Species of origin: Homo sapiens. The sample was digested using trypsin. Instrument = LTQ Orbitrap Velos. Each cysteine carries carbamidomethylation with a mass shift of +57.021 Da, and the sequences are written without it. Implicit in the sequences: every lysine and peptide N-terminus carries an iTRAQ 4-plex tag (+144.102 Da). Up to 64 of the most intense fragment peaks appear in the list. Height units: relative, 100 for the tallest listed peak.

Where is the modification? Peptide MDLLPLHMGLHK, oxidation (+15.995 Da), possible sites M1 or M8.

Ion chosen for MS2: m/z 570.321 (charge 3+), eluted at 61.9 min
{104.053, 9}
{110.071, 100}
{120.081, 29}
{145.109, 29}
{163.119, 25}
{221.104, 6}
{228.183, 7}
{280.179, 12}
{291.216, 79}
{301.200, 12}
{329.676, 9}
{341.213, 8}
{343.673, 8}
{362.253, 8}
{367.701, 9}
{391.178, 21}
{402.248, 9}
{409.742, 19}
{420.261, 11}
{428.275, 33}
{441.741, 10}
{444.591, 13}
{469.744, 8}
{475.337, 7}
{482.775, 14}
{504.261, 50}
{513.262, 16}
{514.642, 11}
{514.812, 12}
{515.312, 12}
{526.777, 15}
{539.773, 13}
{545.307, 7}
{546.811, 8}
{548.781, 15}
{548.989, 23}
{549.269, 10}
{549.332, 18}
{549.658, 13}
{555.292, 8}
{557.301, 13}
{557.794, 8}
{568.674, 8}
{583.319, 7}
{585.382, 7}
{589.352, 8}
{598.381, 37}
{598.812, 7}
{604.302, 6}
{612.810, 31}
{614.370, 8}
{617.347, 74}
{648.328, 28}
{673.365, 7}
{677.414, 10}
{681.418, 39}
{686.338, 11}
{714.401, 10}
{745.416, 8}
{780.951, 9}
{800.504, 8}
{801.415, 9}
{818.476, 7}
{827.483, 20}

Ion evidence (b2 at 391.178, b3 at 504.261 and b4 at 617.347) fits M8, not M1. With the modification at M8, the peptide reads MDLLPLHM(ox)GLHK.

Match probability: 0.99
Interpreted peaks:
m/z 110.071: imm(H)
m/z 291.216: y1
m/z 617.347: b4
m/z 504.261: b3
m/z 681.418: y5-CH4SO
m/z 598.381: y4
m/z 428.275: y2
m/z 145.109: intact tag
m/z 548.989: prec-CH4SO^3
m/z 391.178: b2
m/z 827.483: b6
m/z 409.742: y6-CH4SO^2
m/z 482.775: b7^2
m/z 515.312: y8-CH4SO^2 iso1
m/z 514.812: y8-CH4SO^2
m/z 714.401: b5
m/z 441.741: y6^2
m/z 104.053: imm(M)
m/z 745.416: y5
m/z 589.352: a4
m/z 546.811: y8^2
m/z 818.476: y6-CH4SO